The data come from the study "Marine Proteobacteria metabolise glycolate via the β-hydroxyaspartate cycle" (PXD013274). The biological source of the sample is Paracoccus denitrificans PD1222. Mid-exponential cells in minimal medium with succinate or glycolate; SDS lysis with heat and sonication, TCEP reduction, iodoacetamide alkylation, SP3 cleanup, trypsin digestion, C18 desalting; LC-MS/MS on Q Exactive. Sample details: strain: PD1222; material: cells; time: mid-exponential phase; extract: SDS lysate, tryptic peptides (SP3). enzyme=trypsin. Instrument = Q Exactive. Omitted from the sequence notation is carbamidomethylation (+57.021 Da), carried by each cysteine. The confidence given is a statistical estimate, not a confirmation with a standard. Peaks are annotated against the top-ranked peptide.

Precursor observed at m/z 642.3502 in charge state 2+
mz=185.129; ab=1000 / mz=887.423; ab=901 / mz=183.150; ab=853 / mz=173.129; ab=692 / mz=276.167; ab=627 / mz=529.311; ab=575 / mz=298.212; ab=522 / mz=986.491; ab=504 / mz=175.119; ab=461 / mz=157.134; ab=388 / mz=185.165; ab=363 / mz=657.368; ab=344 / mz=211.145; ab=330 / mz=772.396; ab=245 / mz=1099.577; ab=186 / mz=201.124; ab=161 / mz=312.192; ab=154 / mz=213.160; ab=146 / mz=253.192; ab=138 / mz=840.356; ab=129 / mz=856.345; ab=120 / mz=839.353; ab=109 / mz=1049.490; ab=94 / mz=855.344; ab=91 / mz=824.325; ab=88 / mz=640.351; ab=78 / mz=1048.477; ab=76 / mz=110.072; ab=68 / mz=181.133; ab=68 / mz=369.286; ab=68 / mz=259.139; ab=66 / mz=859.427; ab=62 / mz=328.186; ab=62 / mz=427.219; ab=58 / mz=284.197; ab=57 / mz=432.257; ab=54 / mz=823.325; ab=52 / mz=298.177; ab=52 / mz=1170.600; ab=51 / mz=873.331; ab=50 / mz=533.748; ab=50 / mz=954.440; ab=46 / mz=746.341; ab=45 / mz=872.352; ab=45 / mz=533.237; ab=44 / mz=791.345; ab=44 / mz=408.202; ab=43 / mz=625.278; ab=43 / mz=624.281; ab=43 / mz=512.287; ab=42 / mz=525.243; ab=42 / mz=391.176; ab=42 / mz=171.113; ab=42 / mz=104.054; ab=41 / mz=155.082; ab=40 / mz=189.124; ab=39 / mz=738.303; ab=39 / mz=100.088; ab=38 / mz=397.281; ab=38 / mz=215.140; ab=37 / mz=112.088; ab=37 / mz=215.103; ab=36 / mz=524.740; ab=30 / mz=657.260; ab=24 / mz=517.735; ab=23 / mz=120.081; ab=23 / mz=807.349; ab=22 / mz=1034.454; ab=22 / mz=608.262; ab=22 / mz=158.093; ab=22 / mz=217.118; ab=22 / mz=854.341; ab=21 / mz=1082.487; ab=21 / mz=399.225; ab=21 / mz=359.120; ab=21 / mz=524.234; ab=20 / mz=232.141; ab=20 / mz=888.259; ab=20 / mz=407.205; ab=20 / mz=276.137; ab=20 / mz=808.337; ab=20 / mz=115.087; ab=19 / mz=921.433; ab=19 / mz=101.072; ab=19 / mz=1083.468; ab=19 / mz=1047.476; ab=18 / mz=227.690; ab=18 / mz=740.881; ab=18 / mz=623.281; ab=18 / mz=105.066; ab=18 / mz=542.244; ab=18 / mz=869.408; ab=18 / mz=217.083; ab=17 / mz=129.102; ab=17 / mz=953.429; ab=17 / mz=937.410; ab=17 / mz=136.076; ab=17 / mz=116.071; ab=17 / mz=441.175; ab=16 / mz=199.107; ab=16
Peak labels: 175.12 y1; 276.17 y2; 432.26 y4; 529.31 y5; 657.37 y6; 772.40 y7; 887.42 y8; 986.49 y9; 1099.58 y10; 185.13 b2; 298.21 b3; 397.28 b4; 158.09 y1-NH3; 259.14 y2-NH3; 512.29 y5-NH3; 869.41 y8-H2O; 157.13 a2; 369.29 a4; 155.08 int. PG; 173.13 int. VT-CO; 185.17 int. LV-CO; 201.12 int. VT; 213.16 int. LV; 215.10 int. VD; 284.20 int. ALV; 328.19 int. LVD; 359.12 int. DDQ; 399.23 int. ALVD; 101.07 immonium Q; 112.09 immonium R-NH3
Proposed peptide: LALVDDQPGVTR
How sure: confident, 99%
Alternative assignments: none found
Error: -1.8 ppm
Intensity explained: 65%
Bonds covered: 9 of 11
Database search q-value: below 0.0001
Protein match: GTPase Der (der, A1B4S0)
Protein positions: 27-38